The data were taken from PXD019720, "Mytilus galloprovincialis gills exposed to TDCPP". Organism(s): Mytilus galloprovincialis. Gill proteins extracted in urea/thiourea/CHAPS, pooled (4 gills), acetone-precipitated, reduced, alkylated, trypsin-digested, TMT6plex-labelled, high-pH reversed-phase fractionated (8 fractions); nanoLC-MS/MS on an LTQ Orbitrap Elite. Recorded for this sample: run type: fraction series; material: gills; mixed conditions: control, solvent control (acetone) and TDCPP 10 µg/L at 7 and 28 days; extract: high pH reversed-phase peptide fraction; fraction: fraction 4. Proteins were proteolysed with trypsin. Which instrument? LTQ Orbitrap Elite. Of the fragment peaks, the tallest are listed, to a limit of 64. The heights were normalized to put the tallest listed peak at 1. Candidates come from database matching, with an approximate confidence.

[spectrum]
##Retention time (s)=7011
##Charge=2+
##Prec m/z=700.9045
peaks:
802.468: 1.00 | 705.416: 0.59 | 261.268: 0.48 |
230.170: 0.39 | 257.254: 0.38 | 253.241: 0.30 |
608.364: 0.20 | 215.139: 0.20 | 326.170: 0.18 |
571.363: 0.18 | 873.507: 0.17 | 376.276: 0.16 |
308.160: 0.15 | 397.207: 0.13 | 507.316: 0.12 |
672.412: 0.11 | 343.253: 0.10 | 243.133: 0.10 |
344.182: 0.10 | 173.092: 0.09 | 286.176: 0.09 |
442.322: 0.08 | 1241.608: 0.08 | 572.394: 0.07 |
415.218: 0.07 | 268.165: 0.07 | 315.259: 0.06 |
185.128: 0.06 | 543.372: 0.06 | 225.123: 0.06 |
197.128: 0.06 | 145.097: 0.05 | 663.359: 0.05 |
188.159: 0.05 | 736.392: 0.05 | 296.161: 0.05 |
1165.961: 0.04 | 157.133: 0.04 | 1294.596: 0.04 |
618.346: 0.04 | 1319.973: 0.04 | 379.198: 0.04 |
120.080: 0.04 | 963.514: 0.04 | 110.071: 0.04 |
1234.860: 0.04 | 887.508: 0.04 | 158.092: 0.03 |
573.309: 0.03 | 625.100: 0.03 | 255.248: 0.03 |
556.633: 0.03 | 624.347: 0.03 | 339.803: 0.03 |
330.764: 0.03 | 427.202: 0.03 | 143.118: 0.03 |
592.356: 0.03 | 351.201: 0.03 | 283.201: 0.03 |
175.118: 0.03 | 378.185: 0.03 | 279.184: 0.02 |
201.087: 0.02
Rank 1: EITALAPPTMK[TMT6plex]
Estimated confidence: high, 99%
Competing matches: none
Modified residues: a TMT 6/10/11-plex tag on K11; Calculated monoisotopic mass: 1399.7948 Da; Precursor mass error: -0.2 ppm; Measured neutral mass: 1399.794 Da
Identified fragments: int TA-CO = 145.097, int AL-CO = 157.133, int TA = 173.092, int AL = 185.128, a2 = 215.139, b2-H2O = 225.123, tag ion = 230.170, b2 = 243.133, int ITA-H2O = 268.165, int ITA = 286.176, int PPT = 296.161, b3-H2O = 326.170, b3 = 344.182, y1 = 376.276, b4-H2O = 397.207, b4 = 415.218, int PPTM = 427.202, y2 = 507.316, y3 = 608.364, y4 = 705.416, y5 = 802.468, y6 = 873.507